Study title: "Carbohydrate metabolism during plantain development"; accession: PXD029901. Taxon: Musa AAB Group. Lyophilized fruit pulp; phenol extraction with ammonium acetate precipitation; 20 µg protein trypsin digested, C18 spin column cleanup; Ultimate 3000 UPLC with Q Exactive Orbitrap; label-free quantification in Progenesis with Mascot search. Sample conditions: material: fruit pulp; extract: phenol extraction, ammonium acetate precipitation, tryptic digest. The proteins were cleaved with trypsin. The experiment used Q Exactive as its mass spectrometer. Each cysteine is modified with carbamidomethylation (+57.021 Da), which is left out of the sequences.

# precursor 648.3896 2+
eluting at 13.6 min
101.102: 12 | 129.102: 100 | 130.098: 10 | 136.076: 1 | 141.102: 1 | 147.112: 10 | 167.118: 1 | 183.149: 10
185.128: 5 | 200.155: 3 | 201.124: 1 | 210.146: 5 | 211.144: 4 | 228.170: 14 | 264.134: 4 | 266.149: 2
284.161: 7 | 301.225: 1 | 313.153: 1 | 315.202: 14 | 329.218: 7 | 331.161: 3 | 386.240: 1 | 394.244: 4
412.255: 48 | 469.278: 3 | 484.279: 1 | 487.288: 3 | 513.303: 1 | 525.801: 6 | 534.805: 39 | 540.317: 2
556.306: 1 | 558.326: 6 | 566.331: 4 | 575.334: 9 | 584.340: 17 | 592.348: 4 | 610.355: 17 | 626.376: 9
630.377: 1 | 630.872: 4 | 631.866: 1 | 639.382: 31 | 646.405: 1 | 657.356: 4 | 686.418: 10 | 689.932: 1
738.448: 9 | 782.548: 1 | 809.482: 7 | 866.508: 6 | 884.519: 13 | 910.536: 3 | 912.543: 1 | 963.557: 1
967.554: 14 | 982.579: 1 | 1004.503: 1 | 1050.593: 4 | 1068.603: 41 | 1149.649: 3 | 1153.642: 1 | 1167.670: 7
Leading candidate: KVTGTAKPTPPAK (99%)
Calculated mass: 1294.7609 Da
Precursor mass error: +2.9 ppm
Matched intensity: 83%
Neutral mass: 1294.765 Da
Order not fixed by the main ion series: P11-A12
Explained peaks: y1-H2O = 129.102, y1 = 147.112, y2-NH3 = 201.124, b2-NH3 = 211.144, b2 = 228.170, PPA internal = 266.149, a3 = 301.225, y3 = 315.202, b3 = 329.218, TGTA internal = 331.161, b4 = 386.240, y4-H2O = 394.244, y4 = 412.255, b5-H2O = 469.278, y10²⁺ = 484.279, b5 = 487.288, y5 = 513.303, y11-H2O²⁺ = 525.801, y11²⁺ = 534.805, b6-H2O = 540.317, b6 = 558.326, b12-H2O²⁺ = 566.331, b12²⁺ = 575.334, y12²⁺ = 584.340, y6-H2O = 592.348, y6 = 610.355, parent-H2O²⁺ = 639.382, b7 = 686.418, y7 = 738.448, y8 = 809.482, b9-H2O = 866.508, b9 = 884.519, y9 = 910.536, b10-H2O = 963.557, y10 = 967.554, y11-H2O = 1050.593, y11 = 1068.603, y12 = 1167.670